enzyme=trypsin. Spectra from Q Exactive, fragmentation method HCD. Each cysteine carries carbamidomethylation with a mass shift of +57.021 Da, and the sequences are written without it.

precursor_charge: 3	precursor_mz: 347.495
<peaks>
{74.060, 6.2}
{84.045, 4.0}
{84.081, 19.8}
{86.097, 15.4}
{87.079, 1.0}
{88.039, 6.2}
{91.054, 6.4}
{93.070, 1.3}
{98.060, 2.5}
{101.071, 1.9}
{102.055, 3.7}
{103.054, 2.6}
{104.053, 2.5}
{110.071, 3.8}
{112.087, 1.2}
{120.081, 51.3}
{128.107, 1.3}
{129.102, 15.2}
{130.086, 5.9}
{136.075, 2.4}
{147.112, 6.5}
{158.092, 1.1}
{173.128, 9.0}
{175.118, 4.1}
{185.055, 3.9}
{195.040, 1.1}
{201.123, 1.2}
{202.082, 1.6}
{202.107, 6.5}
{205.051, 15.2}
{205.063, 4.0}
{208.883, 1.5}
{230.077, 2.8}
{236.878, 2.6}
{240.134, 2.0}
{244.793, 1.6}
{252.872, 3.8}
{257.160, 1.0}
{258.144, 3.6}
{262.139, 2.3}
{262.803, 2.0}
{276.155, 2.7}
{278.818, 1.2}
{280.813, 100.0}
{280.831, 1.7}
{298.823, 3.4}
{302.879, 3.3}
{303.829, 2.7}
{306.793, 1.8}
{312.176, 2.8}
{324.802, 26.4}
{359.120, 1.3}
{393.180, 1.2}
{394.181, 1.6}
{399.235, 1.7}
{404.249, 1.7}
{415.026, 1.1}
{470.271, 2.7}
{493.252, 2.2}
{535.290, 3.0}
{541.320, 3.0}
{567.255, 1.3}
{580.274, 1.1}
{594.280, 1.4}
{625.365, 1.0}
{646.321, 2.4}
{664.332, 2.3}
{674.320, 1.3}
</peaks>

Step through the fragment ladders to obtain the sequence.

With a charge of 3+, the precursor at m/z 347.495 amounts to 1039.463 Da as a neutral molecule.

y ions: C-terminus first, starting mass water plus a proton (19.018):
y1 147.112: +128.094 = K
y2 276.155: +129.043 = E
y3 404.249: +128.094 = K
y4 535.290: +131.041 = M
y5 664.332: +129.042 = E
Gap from the last y ion to MH+: 376.14 = a gap, left open

These steps get as far as <376.14>EMKEK, leaving the gaps open.

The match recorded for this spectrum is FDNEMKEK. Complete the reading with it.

376.14 Da is FDN, whose residues add up to 376.138.
Calculated mass 1039.464 Da; observed 1039.463 Da.

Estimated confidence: 98%
Peaks accounted for:
y1 147.112
y1++ 74.060
y2 276.155
y3 404.249
y4 535.290
y5 664.332
y1-H2O 129.102
y1-NH3 130.086
y2-H2O 258.144
y5-H2O 646.321
internal-DNE 359.120
immonium E-H2O 84.045
immonium K-NH3 84.081
immonium D 88.039
immonium E 102.055
immonium M 104.053
immonium F 120.081